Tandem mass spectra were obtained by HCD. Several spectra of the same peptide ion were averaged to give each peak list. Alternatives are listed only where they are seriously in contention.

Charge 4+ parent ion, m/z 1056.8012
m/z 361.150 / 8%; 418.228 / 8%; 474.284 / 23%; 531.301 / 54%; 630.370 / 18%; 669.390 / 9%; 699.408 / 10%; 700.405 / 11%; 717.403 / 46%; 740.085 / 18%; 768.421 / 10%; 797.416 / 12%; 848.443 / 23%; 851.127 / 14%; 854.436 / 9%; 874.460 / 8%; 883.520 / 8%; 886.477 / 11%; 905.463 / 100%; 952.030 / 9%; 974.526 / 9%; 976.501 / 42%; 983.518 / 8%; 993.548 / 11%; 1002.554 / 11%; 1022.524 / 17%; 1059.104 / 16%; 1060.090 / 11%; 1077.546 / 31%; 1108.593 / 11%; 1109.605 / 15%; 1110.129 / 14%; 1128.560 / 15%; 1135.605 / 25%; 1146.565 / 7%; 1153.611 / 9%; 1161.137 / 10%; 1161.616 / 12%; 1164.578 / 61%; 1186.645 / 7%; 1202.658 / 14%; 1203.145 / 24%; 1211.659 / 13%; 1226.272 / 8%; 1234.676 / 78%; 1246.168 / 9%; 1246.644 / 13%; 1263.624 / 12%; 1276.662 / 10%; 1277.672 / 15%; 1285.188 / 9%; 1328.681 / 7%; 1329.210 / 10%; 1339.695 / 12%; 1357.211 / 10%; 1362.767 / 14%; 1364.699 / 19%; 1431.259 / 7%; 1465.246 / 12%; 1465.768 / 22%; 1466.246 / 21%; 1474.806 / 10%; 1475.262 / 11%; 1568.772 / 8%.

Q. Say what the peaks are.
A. 474.284 is y3 +WIR | 531.301 is y4 +G | 630.370 is y5 +V | 717.403 is y6 +S | 848.443 is y7 +M | 905.463 is y8 +G | 976.501 is y9 +A | 1077.546 is y10 +T | 1164.578 is y11 +S | 1277.672 is y12 +L | 1364.699 is y13 +S | 1568.772 is y15 +GF | 797.416 is b7 | 854.436 is b8 +G | 1022.524 is b10 +PA | 1135.605 is b11 +L | 1234.676 is b12 +V | 1362.767 is b13 +K | 952.030 is b18 2+ | 1002.554 is b19 2+ +T | 1059.104 is b20 2+ +L | 740.085 is b21 3+ +T | 1161.137 is b22 2+ +C | 1211.659 is b23 2+ +T | 1285.188 is b24 2+ +F | 1357.211 is b26 2+ +SG | 1146.565 is y11-H2O | 886.477 is b17-H2O 2+ | 993.548 is b19-H2O 2+ | 1202.658 is b23-H2O 2+ | 1203.145 is b23-NH3 2+ | 1276.662 is b24-NH3 2+ | 1465.246 is b28-H2O 2+ | 1465.768 is b28-NH3 2+ | 361.150 is internal TAGM | 1466.246 is b28-NH3 2+ isotope

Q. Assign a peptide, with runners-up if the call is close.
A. Q[Gln->pyro-Glu]VTLRESGPALVKPTQTLTLTCTFSGFSLSTAGMSVGWIR
Match confidence: firm

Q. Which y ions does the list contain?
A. y3, y4, y5, y6, y7, y8, y9, y10, y11, y12, y13 and y15.

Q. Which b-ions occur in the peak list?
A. b7, b8, b10, b11, b12, b13, b18, b19, b20, b21, b22, b23, b24 and b26.

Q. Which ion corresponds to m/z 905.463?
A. m/z 905.463, ion y8, the last 8 residues (GMSVGWIR), charge 1+.